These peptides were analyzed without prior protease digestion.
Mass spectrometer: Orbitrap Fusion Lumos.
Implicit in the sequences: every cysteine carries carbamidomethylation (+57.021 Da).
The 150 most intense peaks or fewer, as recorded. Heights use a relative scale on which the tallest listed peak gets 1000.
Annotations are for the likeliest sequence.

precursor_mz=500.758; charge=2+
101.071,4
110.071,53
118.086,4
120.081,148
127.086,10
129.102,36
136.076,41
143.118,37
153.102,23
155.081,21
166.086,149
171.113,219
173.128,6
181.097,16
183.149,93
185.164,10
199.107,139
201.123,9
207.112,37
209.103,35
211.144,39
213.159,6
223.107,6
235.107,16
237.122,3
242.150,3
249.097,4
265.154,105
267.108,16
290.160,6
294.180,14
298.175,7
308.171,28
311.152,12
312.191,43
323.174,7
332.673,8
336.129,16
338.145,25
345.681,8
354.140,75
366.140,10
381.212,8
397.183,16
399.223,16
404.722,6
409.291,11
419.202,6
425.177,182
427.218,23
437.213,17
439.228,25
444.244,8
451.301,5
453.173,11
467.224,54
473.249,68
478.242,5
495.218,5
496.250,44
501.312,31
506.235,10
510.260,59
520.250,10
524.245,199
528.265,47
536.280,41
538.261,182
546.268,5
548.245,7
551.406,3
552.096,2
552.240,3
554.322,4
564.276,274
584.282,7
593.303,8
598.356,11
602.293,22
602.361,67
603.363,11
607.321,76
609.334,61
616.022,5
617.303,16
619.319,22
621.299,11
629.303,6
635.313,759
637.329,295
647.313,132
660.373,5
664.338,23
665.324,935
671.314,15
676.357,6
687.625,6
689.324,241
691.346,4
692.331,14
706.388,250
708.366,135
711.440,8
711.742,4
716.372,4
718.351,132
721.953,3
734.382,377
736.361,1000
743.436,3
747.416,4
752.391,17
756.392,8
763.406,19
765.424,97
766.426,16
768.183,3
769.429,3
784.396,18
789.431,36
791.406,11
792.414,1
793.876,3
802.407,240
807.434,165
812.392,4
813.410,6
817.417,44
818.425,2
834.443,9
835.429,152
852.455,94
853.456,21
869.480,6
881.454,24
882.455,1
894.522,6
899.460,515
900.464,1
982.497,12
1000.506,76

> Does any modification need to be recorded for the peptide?
None.

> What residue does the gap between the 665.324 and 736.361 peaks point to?
Taking the difference yields 71.037, in agreement with alanine (A), residue mass 71.037.

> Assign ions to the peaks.
736.36 [b7], 665.32 [b6], 635.31 [int PISEHA], 899.46 [y8], 637.33 [a6], 564.28 [int PISEH], 689.32 [y6], 802.41 [y7], 171.11 [a2], 425.18 [int SEHA], 807.43 [a8], 835.43 [b8], 166.09 [y1], 120.08 [immonium F], 199.11 [b2], 708.37 [a7], 647.31 [b6-H2O], 718.35 [b7-H2O], 265.15 [y2], 183.15 [int PI-CO], 1000.51 [prec], 354.14 [int SEH], 473.25 [y4], 510.26 [b5-H2O], 467.22 [int ISEH], 110.07 [immonium H], 528.27 [b5], 817.42 [b8-H2O], 312.19 [b3], 211.14 [int PI], 209.10 [int HA], 308.17 [int HAV], 338.15 [int EHA], 881.45 [y8-H2O], 427.22 [int PISE], 602.29 [y5], 784.40 [y7-H2O], 437.21 [int EHAV], 399.22 [b4], 181.10 [b2-H2O], 336.13 [int SEH-H2O], 267.11 [int EH], 671.31 [y6-H2O], 294.18 [b3-H2O], 201.12 [int IS], 381.21 [b4-H2O], 584.28 [y5-H2O], 298.18 [int PIS], 173.13 [int IS-CO], 249.10 [int EH-H2O], 818.43 [b8-H2O M+1], 882.46 [y8-H2O M+1], 900.46 [y8 M+1]

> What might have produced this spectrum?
{"TPISEHAVF": "99%"}